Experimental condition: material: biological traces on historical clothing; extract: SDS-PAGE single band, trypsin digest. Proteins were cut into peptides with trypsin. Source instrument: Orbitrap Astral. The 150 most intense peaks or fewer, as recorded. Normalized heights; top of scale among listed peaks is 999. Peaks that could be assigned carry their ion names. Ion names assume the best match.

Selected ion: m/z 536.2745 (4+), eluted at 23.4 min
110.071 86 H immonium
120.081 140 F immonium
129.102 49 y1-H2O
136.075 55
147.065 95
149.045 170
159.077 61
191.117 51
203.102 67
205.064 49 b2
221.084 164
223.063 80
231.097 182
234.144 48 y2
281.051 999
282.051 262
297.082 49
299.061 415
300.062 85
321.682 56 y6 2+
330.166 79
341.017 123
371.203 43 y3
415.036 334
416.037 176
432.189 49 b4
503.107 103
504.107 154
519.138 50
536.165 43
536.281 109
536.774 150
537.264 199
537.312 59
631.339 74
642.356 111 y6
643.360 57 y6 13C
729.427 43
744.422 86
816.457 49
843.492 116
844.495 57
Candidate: M[+15.9949]GNLAFLGSHSVNGVSALHSK (highly likely)
Mods: oxidation on M1 | Backbone bonds with an ion: 5 of 20 | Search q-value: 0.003 | Precursor neutral mass: 2141.069 Da | Order not fixed by the main ion series: M1-G2, N3-L4, A5-V15, S16-L18, S20-K21